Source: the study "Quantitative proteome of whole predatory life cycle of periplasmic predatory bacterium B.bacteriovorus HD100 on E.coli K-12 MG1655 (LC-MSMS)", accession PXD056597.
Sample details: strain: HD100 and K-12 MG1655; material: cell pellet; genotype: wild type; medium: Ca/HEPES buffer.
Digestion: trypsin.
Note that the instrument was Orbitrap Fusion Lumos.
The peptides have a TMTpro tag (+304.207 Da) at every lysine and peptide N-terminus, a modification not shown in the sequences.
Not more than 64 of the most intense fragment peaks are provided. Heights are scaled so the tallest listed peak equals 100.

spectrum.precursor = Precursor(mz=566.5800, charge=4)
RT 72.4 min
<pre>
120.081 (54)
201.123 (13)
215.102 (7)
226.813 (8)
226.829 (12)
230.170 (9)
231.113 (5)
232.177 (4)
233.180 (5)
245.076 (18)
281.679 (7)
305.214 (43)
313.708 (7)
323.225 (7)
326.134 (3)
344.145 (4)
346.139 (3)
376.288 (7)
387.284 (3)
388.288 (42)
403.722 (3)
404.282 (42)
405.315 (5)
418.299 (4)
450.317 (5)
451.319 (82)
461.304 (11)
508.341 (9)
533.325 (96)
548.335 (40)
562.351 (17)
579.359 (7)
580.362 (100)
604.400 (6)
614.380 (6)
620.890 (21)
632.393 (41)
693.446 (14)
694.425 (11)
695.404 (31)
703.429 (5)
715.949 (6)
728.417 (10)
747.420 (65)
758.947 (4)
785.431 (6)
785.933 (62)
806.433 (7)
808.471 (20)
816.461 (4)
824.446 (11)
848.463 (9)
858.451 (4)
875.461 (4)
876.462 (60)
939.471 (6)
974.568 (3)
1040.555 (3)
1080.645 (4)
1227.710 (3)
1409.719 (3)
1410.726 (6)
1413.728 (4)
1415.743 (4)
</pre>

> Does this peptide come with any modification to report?
None.

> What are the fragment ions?
580.362 is y2+, 533.325 is b2+, 451.319 is y1+, 747.420 is b4+, 785.933 is b8++, 876.462 is b5+, 120.081 is F immonium, 305.214 is whole tag, 404.282 is b1+, 632.393 is b3+, 548.335 is internal-KD, 695.404 is internal-FKD, 620.890 is y5++, 808.471 is y4+, 245.076 is internal-DE, 562.351 is y2-H2O+, 693.446 is y3+, 694.425 is y6++, 824.446 is internal-DEFK, 728.417 is b7++, 848.463 is a5+, 215.102 is internal-VD, 376.288 is a1+, 281.679 is y2-H2O++, 604.400 is a3+, 614.380 is b3-H2O+, 758.947 is y7++, 344.145 is internal-EVD, 858.451 is b5-H2O+, 816.461 is y8++, 326.134 is internal-EVD-H2O

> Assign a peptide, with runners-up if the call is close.
VEVDEFKDLEK (99%)

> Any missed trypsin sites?
1 missed, following K7.

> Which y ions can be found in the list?
y1, y2, y3, y4, y5, y6, y7 and y8.

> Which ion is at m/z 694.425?
The peak at m/z 694.425 is the ion y6++, which here means the last 6 residues (FKDLEK), charge 2+.

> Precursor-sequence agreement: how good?
m/z calculated: 566.5805. Resulting error: -0.9 ppm.